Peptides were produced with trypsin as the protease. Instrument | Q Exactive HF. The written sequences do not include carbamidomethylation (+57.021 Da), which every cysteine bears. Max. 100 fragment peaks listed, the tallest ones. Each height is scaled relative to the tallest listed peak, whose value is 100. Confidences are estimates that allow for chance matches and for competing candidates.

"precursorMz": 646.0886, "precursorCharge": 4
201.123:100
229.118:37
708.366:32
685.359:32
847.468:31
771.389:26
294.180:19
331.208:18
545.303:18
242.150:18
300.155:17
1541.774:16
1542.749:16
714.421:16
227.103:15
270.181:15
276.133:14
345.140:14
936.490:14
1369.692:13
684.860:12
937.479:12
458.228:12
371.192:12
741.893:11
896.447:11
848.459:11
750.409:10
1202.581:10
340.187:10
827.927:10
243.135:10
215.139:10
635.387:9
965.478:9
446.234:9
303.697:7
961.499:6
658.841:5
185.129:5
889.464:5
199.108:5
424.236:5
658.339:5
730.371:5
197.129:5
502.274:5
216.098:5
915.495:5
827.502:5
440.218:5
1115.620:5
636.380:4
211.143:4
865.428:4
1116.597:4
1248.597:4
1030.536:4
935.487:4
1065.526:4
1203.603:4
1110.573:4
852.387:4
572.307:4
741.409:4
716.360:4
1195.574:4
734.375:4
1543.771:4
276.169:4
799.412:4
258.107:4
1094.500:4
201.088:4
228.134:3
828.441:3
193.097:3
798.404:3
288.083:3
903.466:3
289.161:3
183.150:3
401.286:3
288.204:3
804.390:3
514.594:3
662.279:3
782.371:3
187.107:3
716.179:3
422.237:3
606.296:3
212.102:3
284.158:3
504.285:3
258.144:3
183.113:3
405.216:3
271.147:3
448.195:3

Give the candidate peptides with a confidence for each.
DIAAVSGAEILPEIHEHYTIQFK
Confidence in the match: confident

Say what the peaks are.
201.123	a2
216.098	int SGA
229.118	b2
242.150	int AAV
258.107	int GAE
258.144	int AVS
276.169	y2-18
294.180	y2
300.155	b3
340.187	int LPE
345.140	int SGAE
371.192	b4
405.216	y3-17
422.237	y3
514.594	y12(3+)
636.380	y5
658.339	y10(2+)
658.841	y10(2+) 13C
685.359	b8
771.389	y12(2+)
827.927	y13(2+)
936.490	y7
1065.526	y8
1202.581	y9
1541.774	y12
Probable second peptide in the scan: FQVDGDLAENPDAYIIR [z=3] - b2 276.133, y2 288.204, y3 401.286, y5 635.387, b6 662.279, y6 750.409, y7 847.468